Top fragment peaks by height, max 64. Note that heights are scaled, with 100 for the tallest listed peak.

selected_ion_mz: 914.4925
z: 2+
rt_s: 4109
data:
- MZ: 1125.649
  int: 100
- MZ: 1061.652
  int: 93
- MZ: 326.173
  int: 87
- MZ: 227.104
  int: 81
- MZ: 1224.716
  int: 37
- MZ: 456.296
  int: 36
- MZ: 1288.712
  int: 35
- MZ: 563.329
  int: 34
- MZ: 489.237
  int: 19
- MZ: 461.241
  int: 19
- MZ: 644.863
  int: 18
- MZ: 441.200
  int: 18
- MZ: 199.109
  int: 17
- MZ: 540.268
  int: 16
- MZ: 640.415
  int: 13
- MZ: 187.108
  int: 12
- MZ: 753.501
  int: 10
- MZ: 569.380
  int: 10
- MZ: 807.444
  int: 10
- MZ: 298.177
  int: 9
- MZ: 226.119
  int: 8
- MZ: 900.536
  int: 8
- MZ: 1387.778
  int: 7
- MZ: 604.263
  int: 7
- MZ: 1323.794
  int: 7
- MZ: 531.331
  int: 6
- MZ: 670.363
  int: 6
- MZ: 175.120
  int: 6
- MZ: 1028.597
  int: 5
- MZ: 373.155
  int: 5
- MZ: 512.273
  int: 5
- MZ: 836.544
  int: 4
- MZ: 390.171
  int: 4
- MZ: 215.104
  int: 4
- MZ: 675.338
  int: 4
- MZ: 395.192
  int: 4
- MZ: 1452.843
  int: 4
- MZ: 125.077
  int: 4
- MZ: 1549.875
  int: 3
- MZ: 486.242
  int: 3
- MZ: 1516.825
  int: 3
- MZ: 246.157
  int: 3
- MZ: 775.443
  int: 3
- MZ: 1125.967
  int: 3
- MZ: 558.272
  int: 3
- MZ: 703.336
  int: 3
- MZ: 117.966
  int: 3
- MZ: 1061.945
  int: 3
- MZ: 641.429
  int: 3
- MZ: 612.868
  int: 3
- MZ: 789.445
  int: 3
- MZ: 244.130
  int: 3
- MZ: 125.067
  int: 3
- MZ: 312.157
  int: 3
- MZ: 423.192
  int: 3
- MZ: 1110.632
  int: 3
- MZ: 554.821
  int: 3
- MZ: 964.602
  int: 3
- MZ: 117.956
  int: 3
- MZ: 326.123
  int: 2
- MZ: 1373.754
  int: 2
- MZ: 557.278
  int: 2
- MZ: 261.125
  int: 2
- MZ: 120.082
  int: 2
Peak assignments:
175.120  y1 +R
246.157  y2 +A
456.296  y4 +PI
569.380  y5 +L
640.415  y6 +A
753.501  y7 +L
900.536  y8 +M[Oxidation]
1028.597  y9 +Q
1125.649  y10 +P
563.329  y10^2
1288.712  y11 +Y
644.863  y11^2
1387.778  y12 +V
1516.825  y13 +E
807.444  y14^2 +P
215.104  b2 +DV
312.157  b3 +P
441.200  b4 +E
540.268  b5 +V
703.336  b6 +Y
836.544  y8-CH4SO
964.602  y9-CH4SO
1061.652  y10-CH4SO
531.331  y10-CH4SO^2
554.821  y10-NH3^2
1224.716  y11-CH4SO
1549.875  y14-CH4SO
775.443  y14-CH4SO^2
423.192  b4-H2O
187.108  a2
512.273  a5
675.338  a6
199.109  PE-CO internal
226.119  PQ internal
227.104  PE internal
261.125  YP internal
326.173  VPE internal
373.155  PQM[Oxidation] internal
486.242  PQM[Oxidation]L internal
489.237  PEVY internal
557.278  PQM[Oxidation]LA internal
670.363  PQM[Oxidation]LAL internal
Best candidate: DVPEVYPQM[Oxidation]LALPIAR
Reliability: almost certain, 99%
Modifications: oxidation on M9
Elemental formula: C83H134N20O24S
Monoisotopic mass: 1826.9601 Da
Precursor mass error: +5.7 ppm
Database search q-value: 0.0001
From protein: Lon protease homolog, mitochondrial (PIM1, P36775)
Protein positions: 174-189
Organism: Saccharomyces cerevisiae
Neutral mass: 1826.970 Da
Order not shown by the fragments: D1-V2, P13-I14

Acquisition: Sample origin: Saccharomyces cerevisiae. The sample: material: mitochondria; genotype: wild type; method: Orbitrap Exploris 480, DDA positive mode. Enzyme used for proteolysis: trypsin. The data were collected using HCD fragmentation.